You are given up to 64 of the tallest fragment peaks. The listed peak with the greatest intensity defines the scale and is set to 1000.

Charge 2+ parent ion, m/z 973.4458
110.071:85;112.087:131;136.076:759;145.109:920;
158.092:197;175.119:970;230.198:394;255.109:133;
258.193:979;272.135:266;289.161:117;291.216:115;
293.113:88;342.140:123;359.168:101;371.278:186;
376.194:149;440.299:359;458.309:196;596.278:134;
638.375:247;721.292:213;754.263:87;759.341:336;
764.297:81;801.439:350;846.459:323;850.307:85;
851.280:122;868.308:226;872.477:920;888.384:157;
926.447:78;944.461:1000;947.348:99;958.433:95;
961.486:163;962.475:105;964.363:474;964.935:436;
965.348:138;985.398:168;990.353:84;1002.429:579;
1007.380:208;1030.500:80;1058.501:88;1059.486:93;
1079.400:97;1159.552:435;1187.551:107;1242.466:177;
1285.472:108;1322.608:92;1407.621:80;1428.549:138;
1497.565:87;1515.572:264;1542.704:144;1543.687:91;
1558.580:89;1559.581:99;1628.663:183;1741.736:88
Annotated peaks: 175.119 -> y1 +R, 289.161 -> y2 +N, 376.194 -> y3 +S, 596.278 -> y5 +GY, 759.341 -> y6 +Y, 888.384 -> y7 +E, 1002.429 -> y8 +N, 258.193 -> b1 +(+144.10)-L, 371.278 -> b2 +I, 458.309 -> b3 +S, 944.461 -> b6 +WYD(+21.98), 1058.501 -> b7 +N, 1187.551 -> b8 +E, 1407.621 -> b10 +YG, 158.092 -> y1-NH3, 272.135 -> y2-NH3, 359.168 -> y3-NH3, 985.398 -> y8-NH3, 1285.472 -> y10-NH3, 1558.580 -> y12-NH3, 440.299 -> b3-H2O, 926.447 -> b6-H2O, 230.198 -> a1, 1159.552 -> a8, 964.935 -> p-NH3^2, 293.113 -> internal EY, 112.087 -> imm. R-NH3, 136.076 -> imm. Y, 145.109 -> whole tag, 1559.581 -> y12-NH3 M+1
Top hit: (+144.10)-LISWYDNEYGYSNR with a sodium ion in place of a proton (+21.982 Da); the site is not settled
Estimated probability: 90%

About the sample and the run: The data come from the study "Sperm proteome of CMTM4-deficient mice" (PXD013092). Species sampled: Mus musculus. Sample conditions: material: sperm; itraq mix: Cmtm4 knockout and wild type. Digestion protease: trypsin. These spectra were measured on Q Exactive.